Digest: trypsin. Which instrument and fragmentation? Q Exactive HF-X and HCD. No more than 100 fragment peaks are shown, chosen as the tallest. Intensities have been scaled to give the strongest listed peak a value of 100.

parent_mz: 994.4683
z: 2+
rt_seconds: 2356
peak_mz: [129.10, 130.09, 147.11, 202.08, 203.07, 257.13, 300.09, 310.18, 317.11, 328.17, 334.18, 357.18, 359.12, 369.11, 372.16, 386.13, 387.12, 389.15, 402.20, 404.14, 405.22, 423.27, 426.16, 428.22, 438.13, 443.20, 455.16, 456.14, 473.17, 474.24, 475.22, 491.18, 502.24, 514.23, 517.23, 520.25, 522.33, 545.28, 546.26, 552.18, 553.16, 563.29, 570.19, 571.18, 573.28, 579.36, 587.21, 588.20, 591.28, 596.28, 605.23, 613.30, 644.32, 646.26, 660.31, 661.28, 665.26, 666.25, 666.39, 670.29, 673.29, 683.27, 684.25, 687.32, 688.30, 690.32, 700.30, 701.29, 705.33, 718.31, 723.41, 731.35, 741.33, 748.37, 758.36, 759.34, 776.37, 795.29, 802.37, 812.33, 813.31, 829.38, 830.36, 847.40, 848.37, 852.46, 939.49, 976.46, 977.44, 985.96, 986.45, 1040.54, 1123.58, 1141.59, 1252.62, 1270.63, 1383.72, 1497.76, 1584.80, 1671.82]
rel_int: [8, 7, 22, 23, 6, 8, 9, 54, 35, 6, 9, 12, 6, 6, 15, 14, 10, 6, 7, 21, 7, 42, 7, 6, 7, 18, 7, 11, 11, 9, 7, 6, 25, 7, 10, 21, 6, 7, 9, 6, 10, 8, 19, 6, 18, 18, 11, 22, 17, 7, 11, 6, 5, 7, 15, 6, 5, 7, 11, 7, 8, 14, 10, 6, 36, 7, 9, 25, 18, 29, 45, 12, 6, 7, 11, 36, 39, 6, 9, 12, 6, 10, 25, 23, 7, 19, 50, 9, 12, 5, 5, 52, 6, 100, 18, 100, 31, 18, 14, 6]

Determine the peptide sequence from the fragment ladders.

Precursor record: m/z 994.4683 | charge 2+ | neutral mass 1986.922 Da.

y series, C-terminal residue first, counted from water plus a proton (19.018):
y1 147.11: +128.09 = K
y2 310.18: +163.07 = Y
y3 423.27: +113.09 = L/I
y4 522.33: +99.06 = V
y5 579.36: +57.03 = G
y6 666.39: +87.03 = S
y7 723.41: +57.02 = G
y8 852.46: +129.05 = E
y9 939.49: +87.03 = S
y10 1040.54: +101.05 = T
y11 1141.59: +101.05 = T
y12 1270.63: +129.04 = E
y13 1383.72: +113.09 = L/I
y14 1497.76: +114.04 = N
y15 1584.80: +87.04 = S
y16 1671.82: +87.02 = S
MH+ - last y ion: 316.11 = a gap of unknown composition

b series, N-terminal residue first, counted from a proton (1.007):
b2 202.08: +201.07 = a gap that could be N + S
b3 317.11: +115.03 = D
b4 404.14: +87.03 = S
b5 491.18: +87.04 = S
b6 605.23: +114.05 = N
b7 718.31: +113.08 = L/I

Reading, N- to C-terminus: (201.07 Da)DSSNLETTSEGSGVLYK (unresolved stretches are given as masses). L is written for L/I.

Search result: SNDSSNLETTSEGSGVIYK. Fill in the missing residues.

SN accounts for the 201.07 gap (calc. 201.075).
Peptide mass: 1986.902 Da (calculated).

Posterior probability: 99%
Fragment annotation:
147.11: y1
310.18: y2
423.27: y3
522.33: y4
579.36: y5
666.39: y6
723.41: y7
852.46: y8
939.49: y9
1040.54: y10
1141.59: y11
1270.63: y12
1383.72: y13
1497.76: y14
1584.80: y15
1671.82: y16
202.08: b2
317.11: b3
404.14: b4
491.18: b5
605.23: b6
718.31: b7
129.10: y1-H2O
130.09: y1-NH3
1123.58: y11-H2O
1252.62: y12-H2O
300.09: b3-NH3
386.13: b4-H2O
387.12: b4-NH3
473.17: b5-H2O
587.21: b6-H2O
588.20: b6-NH3
700.30: b7-H2O
701.29: b7-NH3
985.96: p-NH3 2+
203.07: int. DS
357.18: int. NLE
402.20: int. SSNL